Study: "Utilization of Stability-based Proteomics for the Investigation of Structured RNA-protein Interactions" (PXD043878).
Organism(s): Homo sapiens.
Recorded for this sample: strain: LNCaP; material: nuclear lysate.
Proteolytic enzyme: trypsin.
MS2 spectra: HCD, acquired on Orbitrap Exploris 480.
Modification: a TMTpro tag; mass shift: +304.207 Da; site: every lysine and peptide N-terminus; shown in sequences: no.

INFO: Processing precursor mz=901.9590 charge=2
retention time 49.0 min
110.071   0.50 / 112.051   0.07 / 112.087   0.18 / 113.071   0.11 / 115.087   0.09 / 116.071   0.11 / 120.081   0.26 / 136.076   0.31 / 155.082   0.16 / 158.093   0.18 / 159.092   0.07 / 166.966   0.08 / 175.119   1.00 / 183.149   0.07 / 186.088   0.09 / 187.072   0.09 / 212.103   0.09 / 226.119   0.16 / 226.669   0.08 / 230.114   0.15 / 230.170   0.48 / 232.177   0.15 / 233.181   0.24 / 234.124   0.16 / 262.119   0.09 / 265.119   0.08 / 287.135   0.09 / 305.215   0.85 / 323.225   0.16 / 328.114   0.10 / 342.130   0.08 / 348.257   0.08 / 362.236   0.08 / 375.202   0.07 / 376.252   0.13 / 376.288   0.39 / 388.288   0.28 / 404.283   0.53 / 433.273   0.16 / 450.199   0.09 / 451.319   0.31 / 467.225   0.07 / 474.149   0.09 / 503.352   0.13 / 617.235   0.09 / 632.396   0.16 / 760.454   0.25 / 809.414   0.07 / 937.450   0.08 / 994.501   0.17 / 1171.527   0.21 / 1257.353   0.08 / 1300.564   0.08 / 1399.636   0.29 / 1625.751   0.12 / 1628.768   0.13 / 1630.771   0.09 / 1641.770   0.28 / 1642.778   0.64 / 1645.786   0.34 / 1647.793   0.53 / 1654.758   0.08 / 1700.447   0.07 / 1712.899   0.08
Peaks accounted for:
* 175.119 = y1 +R
* 467.225 = y3 +YE
* 809.414 = y6 +ITQ
* 1171.527 = y9 +QMC
* 1300.564 = y10 +E
* 1399.636 = y11 +V
* 404.283 = b1 +V
* 503.352 = b2 +V
* 632.396 = b3 +E
* 760.454 = b4 +Q
* 994.501 = b6 +MC
* 158.093 = y1-NH3
* 287.135 = y2-NH3
* 450.199 = y3-NH3
* 376.288 = a1
* 112.087 = imm R-NH3
* 136.076 = imm Y
* 305.215 = cleaved tag
Best match: VVEQMCITQYER [confident, 99%]
Mods: only the fixed ones | Explained intensity: 40% | Cleavages seen: 7 of 11 | Source protein: Major prion protein (PRNP, P04156) | Protein positions: 209-220 | Protein's organism: Homo sapiens | Order not fixed by the main ion series: M5-C6, I7-Q9, Y10-E11